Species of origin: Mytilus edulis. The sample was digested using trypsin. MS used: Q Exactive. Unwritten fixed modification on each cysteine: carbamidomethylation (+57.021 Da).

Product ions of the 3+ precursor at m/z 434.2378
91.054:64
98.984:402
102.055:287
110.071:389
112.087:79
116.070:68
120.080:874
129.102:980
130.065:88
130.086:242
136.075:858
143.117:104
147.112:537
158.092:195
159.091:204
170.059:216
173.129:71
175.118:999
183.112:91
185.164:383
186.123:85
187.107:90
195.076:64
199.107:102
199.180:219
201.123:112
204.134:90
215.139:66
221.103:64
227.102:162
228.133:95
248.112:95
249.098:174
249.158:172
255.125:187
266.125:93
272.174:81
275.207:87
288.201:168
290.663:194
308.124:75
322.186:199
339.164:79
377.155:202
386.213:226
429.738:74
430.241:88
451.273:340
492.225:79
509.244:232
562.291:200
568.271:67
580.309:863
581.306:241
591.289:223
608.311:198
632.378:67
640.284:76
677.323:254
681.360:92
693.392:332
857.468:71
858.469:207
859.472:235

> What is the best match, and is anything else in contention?
* KHQDVIEYLR, secure

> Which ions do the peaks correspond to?
102.055 imm E; 110.071 imm H; 112.087 imm R-NH3; 136.075 imm Y; 158.092 y1-NH3; 175.118 y1; 255.125 b4^2; 288.201 y2; 290.663 y4^2; 451.273 y3; 492.225 b4-NH3; 509.244 b4; 562.291 y4-H2O; 580.309 y4; 591.289 b5-NH3; 608.311 b5; 693.392 y5

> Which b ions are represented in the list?
b4 and b5.

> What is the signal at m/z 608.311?
m/z 608.311, ion b5, the first 5 residues (KHQDV), charge 1+.

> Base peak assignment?
For m/z 175.118, the assignment is y1: the last residue (R), charge 1+.

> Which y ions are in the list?
y1, y2, y3, y4 and y5.